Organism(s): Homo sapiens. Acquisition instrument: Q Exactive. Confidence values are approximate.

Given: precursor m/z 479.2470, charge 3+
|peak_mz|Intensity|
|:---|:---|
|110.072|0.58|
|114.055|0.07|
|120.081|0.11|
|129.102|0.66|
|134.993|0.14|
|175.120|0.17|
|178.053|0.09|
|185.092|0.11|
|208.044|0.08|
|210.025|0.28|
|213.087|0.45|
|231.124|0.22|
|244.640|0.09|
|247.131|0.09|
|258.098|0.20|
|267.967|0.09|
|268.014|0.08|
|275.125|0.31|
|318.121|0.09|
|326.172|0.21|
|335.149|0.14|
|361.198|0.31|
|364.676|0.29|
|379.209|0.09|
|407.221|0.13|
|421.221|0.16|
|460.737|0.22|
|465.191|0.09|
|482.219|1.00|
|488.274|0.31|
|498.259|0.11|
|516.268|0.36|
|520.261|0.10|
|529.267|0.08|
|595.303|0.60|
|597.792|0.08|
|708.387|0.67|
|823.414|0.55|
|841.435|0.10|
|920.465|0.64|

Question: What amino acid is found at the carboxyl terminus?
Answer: R = arginine.

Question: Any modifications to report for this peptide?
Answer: Yes, it bears acetylation on the N-terminus and carbamidomethylation on C10.

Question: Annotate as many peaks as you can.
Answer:
mz,ion
482.219,y_3
708.387,y_5
920.465,y_7
595.303,y_4
110.072,immonium H
823.414,y_6
213.087,int PD
516.268,b_4
488.274,a_4
361.198,b_3-H2O
275.125,int HH
364.676,b_6²⁺
460.737,y_7²⁺
326.172,int PDL
175.120,y_1
421.221,b_7²⁺
335.149,y_2
185.092,int PD-CO
498.259,b_4-H2O
120.081,immonium F
841.435,b_7
520.261,y_8-H2O²⁺
318.121,y_2-NH3
379.209,b_3
465.191,y_3-NH3
247.131,int HH-CO
529.267,y_8²⁺
597.792,y_9²⁺
114.055,b_1

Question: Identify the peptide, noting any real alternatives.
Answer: (ac)-AKHHPDLIFC(cam)R, probability 99%

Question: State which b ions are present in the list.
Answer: b1, b3, b4, b6 and b7.

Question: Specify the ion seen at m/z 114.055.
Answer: m/z 114.055: b_1, the first residue (A), charge 1+.

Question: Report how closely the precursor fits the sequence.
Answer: m/z calculated: 479.2470. Resulting error: +0.1 ppm.